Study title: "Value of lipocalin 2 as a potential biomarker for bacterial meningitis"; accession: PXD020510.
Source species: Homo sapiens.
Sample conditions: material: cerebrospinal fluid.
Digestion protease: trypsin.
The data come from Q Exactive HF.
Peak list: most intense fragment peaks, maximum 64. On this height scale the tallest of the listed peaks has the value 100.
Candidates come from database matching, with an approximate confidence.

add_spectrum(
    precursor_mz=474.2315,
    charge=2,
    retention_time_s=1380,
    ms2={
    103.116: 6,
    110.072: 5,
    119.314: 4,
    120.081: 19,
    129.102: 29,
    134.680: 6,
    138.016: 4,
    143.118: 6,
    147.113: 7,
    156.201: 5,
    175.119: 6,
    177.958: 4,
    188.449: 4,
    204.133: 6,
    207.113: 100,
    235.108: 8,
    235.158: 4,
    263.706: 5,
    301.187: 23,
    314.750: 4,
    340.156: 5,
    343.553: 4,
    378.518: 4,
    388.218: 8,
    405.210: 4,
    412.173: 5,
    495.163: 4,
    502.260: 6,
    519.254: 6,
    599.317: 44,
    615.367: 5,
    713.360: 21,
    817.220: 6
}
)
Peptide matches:
1. SFNPNSPGK [99%]
Calculated mass: 946.4508 Da | Mass error: -2.5 ppm | Explained intensity: 72% | Bond coverage: 7 of 8 | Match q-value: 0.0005 | Source protein: Serum paraoxonase/arylesterase 1 (PON1, P27169) | Measured neutral mass: 946.448 Da
Fragment annotation:
147.113: y1
204.133: y2
301.187: y3
388.218: y4
502.260: y5
599.317: y6
713.360: y7
235.108: b2
129.102: y1-18
207.113: a2
120.081: imm(F)